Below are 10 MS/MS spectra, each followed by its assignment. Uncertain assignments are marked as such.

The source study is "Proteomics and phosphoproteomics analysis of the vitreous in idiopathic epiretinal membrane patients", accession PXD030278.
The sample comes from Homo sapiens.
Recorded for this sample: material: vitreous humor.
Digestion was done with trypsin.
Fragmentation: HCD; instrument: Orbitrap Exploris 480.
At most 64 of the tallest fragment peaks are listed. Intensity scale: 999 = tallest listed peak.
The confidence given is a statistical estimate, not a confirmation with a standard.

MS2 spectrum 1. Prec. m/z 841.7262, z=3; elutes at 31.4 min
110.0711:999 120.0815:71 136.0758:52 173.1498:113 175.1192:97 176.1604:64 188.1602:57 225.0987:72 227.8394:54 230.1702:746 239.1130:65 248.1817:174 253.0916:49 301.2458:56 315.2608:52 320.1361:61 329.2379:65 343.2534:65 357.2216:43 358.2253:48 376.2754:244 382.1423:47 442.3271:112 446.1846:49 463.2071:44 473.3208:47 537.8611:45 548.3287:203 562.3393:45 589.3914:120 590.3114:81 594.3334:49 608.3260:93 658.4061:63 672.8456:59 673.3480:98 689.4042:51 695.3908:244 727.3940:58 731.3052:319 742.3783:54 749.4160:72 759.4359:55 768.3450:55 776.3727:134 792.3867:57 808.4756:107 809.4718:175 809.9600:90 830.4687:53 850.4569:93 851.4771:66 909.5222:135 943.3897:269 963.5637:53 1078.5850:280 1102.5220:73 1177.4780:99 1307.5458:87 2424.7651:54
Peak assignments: y1 175.1192 | y3 463.2071 | y5 731.3052 | y7 943.3897 | y9 1177.4780 | b1 343.2534 | b2 442.3271 | b3 589.3914 | b4 749.4160 | b5 850.4569 | b6 963.5637 | b7 1078.5850 | b8++ 608.3260 | b9++ 672.8456 | y3-NH3 446.1846 | a1 315.2608 | int. DH-CO 225.0987 | int. DH 253.0916 | Imm-H 110.0711 | Imm-F 120.0815 | Imm-Y 136.0758 | cleaved tag 230.1702 | b9++ isotope 673.3480
Peptide call: [TMT6plex]-LVFC[Carbamidomethyl]TIDHEAYPDHMC[Carbamidomethyl]QR with an M+2 precursor (confident)
Share of listed intensity explained: 56%

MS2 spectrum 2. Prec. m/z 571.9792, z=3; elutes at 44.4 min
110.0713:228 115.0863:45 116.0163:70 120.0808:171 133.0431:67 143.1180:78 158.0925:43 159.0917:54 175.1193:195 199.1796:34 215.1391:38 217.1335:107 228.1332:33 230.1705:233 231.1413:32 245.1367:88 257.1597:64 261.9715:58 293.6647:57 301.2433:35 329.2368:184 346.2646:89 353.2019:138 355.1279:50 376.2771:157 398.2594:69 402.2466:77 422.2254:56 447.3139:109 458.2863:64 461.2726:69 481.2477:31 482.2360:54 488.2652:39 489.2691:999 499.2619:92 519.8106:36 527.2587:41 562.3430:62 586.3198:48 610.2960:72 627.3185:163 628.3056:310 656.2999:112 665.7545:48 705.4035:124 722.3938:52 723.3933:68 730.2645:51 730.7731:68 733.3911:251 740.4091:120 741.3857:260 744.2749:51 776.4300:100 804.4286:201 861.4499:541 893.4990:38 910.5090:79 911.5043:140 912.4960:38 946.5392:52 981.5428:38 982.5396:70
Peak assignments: y1 175.1193 | y4 402.2466 | y6 627.3185 | y7 740.4091 | y9 910.5090 | y10 981.5428 | b1 329.2368 | b2 489.2691 | b3 586.3198 | b4 733.3911 | b5 804.4286 | b6 861.4499 | y1-NH3 158.0925 | y2-NH3 257.1597 | y5-NH3 499.2619 | y6-NH3 610.2960 | y7-H2O 722.3938 | a1 301.2433 | a2 461.2726 | a5 776.4300 | int. GAV 228.1332 | Imm-F 120.0808 | Imm-C(cam) 133.0431 | cleaved tag 230.1705
Peptide call: [TMT6plex]-VC[Carbamidomethyl]PFAGILE[Dehydrated]NGAVR (fairly confident)
Share of listed intensity explained: 54%

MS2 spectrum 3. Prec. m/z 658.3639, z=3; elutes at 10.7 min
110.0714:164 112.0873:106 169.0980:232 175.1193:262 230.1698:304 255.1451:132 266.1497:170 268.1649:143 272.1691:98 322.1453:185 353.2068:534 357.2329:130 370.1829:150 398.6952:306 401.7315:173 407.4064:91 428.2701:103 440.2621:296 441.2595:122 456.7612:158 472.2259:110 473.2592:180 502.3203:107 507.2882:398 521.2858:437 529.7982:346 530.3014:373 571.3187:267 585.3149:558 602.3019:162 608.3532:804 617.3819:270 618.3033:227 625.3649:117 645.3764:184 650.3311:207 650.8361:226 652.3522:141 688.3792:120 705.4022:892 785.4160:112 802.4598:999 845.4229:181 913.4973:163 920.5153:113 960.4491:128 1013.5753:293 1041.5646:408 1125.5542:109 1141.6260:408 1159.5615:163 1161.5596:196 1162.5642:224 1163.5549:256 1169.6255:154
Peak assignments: y1 175.1193 | y2 272.1691 | y4 440.2621 | y6 608.3532 | y7 705.4022 | y7++ 353.2068 | y8 802.4598 | y8++ 401.7315 | b9++ 456.7612 | b10 1041.5646 | b10++ 521.2858 | b11 1169.6255 | b11++ 585.3149 | y2-NH3 255.1451 | y7-NH3 688.3792 | y9-NH3 913.4973 | b5-NH3 625.3649 | a10 1013.5753 | a11 1141.6260 | int. PA 169.0980 | int. PPA 266.1497 | Imm-R-NH3 112.0873 | cleaved tag 230.1698
Peptide call: [TMT6plex]-RGGAAVGGGEQPPPAPAPR with an M+2 precursor (fairly confident)
Share of listed intensity explained: 56%

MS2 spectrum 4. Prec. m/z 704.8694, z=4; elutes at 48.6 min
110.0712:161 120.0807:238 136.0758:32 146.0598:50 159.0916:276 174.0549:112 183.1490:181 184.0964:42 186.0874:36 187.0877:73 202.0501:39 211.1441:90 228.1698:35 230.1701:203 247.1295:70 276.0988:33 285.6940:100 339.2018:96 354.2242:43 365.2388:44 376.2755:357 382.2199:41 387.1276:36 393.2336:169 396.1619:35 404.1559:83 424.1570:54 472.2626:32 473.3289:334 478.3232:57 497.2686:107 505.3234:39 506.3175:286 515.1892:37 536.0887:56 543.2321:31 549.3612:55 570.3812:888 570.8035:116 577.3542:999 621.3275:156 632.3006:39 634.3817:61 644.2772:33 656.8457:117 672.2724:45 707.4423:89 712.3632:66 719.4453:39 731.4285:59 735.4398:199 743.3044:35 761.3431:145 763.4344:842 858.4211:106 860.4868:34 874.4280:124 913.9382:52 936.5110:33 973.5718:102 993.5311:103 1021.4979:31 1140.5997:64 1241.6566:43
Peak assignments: y1 376.2755 | y2 473.3289 | y3 570.3812 | y3++ 285.6940 | y4 707.4423 | y4++ 354.2242 | y7 936.5110 | y8 993.5311 | y8++ 497.2686 | y9 1140.5997 | y9++ 570.8035 | y10 1241.6566 | y10++ 621.3275 | y11++ 656.8457 | y14++ 858.4211 | b1 393.2336 | b2 506.3175 | b3 577.3542 | b4 763.4344 | b5 860.4868 | b6 973.5718 | y12-NH3++ 712.3632 | y15-NH3++ 913.9382 | a1 365.2388 | a2 478.3232 | a3 549.3612 | a4 735.4398 | int. PL-CO 183.1490 | int. QG 186.0874 | int. PL 211.1441 | int. GW[Dioxidation] 276.0988 | int. PLQ 339.2018 | int. QGW[Dioxidation] 404.1559 | Imm-H 110.0712 | Imm-F 120.0807 | Imm-Y 136.0758 | Imm-W 159.0916 | cleaved tag 230.1701
Peptide call: [TMT6plex]-YIAWPLQGW[Dioxidation]QATFGGGDHPPK[TMT6plex] (fairly confident)
Share of listed intensity explained: 83%

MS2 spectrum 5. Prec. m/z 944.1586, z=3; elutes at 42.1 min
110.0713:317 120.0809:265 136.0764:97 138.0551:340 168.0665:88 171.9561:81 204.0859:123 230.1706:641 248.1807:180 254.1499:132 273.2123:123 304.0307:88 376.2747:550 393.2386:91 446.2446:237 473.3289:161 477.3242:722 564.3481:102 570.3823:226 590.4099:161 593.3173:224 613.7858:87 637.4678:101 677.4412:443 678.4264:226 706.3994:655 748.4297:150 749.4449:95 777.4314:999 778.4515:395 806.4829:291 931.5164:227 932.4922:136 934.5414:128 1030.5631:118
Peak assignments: y1 376.2747 | y2 477.3242 | y3 590.4099 | y4 677.4412 | y5 806.4829 | y6 934.5414 | b2 446.2446 | b3 593.3173 | b4 706.3994 | b5 777.4314 | b7 931.5164 | b8 1030.5631 | a5 749.4449 | int. PGV 254.1499 | Imm-F 120.0809 | cleaved tag 230.1706
Peptide call: [TMT6plex]-TDFLAPGVSSFTDSNQQESITK[TMT6plex] (confident)
Share of listed intensity explained: 65%

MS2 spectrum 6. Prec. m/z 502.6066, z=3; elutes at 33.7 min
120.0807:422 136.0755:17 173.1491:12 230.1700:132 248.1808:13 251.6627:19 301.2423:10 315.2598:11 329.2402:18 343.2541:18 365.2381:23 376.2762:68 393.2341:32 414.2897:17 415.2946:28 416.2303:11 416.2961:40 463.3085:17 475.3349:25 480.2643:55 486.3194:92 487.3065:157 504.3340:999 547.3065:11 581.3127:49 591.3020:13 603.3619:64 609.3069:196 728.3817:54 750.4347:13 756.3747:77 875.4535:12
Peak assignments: y1 376.2762 | y2 463.3085 | y4 603.3619 | y5 750.4347 | b1 393.2341 | b2 480.2643 | b3 609.3069 | b4 756.3747 | y3-H2O++ 251.6627 | b3-H2O 591.3020 | a1 365.2381 | a3 581.3127 | a4 728.3817 | Imm-F 120.0807 | Imm-Y 136.0755 | cleaved tag 230.1700
Peptide call: [TMT6plex]-YSEFFT[Dehydrated]GSK[TMT6plex] (leaning); or [TMT6plex]-YSEFFTGS[Dehydrated]K[TMT6plex] (doubtful)
The site of the modification is ambiguous.

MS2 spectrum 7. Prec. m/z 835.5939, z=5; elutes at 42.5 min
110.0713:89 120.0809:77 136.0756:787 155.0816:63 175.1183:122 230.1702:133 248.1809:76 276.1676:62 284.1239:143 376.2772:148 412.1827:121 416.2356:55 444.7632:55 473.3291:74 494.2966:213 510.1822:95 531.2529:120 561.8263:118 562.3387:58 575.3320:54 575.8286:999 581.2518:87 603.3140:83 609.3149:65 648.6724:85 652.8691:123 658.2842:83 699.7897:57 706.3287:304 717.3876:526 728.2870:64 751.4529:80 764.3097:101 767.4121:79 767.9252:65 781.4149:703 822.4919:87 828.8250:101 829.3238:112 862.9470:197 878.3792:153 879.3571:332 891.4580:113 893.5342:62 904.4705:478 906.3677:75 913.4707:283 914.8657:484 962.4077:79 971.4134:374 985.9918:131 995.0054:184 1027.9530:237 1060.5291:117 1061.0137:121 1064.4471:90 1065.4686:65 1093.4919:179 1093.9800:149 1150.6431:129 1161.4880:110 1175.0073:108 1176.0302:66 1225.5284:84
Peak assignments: y1 175.1183 | y2 276.1676 | y6 706.3287 | y8 878.3792 | y10 1064.4471 | y11 1161.4880 | y11++ 581.2518 | y14++ 764.3097 | y15++ 828.8250 | y16++ 879.3571 | y17++ 914.8657 | y18++ 971.4134 | y19++ 1027.9530 | y20++ 1093.4919 | y21++ 1175.0073 | y22++ 1225.5284 | b2 416.2356 | b3 531.2529 | b4++ 444.7632 | b5++ 494.2966 | b6 1150.6431 | b6++ 575.8286 | b8++ 652.8691 | b9++ 717.3876 | b10++ 781.4149 | b11++ 862.9470 | b12++ 913.4707 | b13++ 995.0054 | b14++ 1060.5291 | y17-NH3++ 906.3677 | y18-H2O++ 962.4077 | b12-H2O++ 904.4705 | b13-H2O++ 985.9918 | int. PG 155.0816 | int. PGE 284.1239 | int. PGEQ 412.1827 | int. TEE[Cation:Na]Q 510.1822 | Imm-Y 136.0756 | cleaved tag 230.1702 | y15++ isotope 829.3238
Peptide call: [TMT6plex]-ADDK[TMT6plex]VYPGEQYTYMLLATEEQSPGEGDGNC[Carbamidomethyl]VTR, carrying a sodium ion in place of a proton (+21.982 Da) at an undetermined site (fairly confident)

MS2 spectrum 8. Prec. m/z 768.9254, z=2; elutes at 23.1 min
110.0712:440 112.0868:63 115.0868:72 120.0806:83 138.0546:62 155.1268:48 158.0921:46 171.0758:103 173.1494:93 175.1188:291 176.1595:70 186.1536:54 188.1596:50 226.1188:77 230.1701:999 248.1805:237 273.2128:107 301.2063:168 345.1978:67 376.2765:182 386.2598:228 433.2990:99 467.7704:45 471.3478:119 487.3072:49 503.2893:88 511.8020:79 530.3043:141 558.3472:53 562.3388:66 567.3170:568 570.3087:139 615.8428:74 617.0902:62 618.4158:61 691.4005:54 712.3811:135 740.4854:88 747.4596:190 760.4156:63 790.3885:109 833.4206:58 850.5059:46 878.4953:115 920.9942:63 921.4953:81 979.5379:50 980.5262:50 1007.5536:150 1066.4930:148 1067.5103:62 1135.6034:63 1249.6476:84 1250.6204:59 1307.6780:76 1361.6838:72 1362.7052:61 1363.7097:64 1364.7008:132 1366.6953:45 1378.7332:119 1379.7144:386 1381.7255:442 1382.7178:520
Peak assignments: y1 175.1188 | y4 530.3043 | y6 790.3885 | y8 1066.4930 | y9++ 712.3811 | b2 471.3478 | b3 618.4158 | b4 747.4596 | b5 878.4953 | b6 1007.5536 | b7 1135.6034 | b8 1249.6476 | y1-NH3 158.0921 | a5 850.5059 | precursor-NH3++ 760.4156 | Imm-R-NH3 112.0868 | Imm-F 120.0806 | cleaved tag 230.1701
Peptide call: IK[TMT6plex]FEMEQNLR (confident)
Share of listed intensity explained: 33%

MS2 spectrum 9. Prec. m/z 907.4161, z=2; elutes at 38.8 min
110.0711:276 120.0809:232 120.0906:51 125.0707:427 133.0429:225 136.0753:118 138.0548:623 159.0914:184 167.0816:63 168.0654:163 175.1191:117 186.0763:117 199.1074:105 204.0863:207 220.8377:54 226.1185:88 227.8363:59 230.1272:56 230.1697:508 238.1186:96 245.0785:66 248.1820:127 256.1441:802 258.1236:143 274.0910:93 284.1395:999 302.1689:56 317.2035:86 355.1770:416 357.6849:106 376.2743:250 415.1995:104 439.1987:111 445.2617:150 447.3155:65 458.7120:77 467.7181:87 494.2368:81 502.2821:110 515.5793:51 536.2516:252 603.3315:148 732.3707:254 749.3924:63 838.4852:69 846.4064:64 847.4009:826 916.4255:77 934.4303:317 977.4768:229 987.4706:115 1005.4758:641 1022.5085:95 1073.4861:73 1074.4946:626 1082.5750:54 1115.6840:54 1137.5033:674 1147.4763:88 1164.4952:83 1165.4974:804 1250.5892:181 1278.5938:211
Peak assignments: y3 439.1987 | y4 536.2516 | b1 317.2035 | b3 445.2617 | b4 502.2821 | b5 603.3315 | b6 732.3707 | b7 847.4009 | b8 934.4303 | b9 1005.4758 | b10 1165.4974 | b11 1278.5938 | b8-H2O 916.4255 | b9-H2O 987.4706 | b10-H2O 1147.4763 | a9 977.4768 | a10 1137.5033 | a11 1250.5892 | int. PWA 355.1770 | Imm-C(cam) 133.0429 | Imm-Y 136.0753 | Imm-W 159.0914 | cleaved tag 230.1697
Peptide call: [TMT6plex]-SGAGTEDSAC[Carbamidomethyl]IPWAY (confident)
Share of listed intensity explained: 49%

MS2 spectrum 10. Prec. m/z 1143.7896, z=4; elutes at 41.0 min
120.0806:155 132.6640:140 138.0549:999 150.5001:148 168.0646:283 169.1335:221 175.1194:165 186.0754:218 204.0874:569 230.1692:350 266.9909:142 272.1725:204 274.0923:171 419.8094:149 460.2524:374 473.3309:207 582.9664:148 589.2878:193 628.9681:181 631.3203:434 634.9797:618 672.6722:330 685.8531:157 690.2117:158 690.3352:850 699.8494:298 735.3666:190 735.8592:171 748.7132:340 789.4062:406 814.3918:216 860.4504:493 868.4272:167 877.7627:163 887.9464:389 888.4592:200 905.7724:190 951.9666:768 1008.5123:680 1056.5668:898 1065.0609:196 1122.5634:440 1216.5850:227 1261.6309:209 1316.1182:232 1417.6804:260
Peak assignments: y1 175.1194 | y2 272.1725 | y4 460.2524 | y5 589.2878 | y6 690.3352 | y7 789.4062 | y8 860.4504 | y10 1056.5668 | y11 1216.5850 | y13 1417.6804 | b7 1261.6309 | b7++ 631.3203 | b8++ 699.8494 | b9++ 735.3666 | b11++ 814.3918 | b12++ 887.9464 | b13++ 951.9666 | b13+++ 634.9797 | b14++ 1008.5123 | b14+++ 672.6722 | b15++ 1065.0609 | b16++ 1122.5634 | b16+++ 748.7132 | b19++ 1316.1182 | b19+++ 877.7627 | Imm-F 120.0806 | cleaved tag 230.1692
Peptide call: [TMT6plex]-EGDK[TMT6plex]EEDHAGTFQIIDEEETQFM[Oxidation]SNC[Carbamidomethyl]PVAVTESTPR with an M+1 precursor (confident)
Share of listed intensity explained: 69%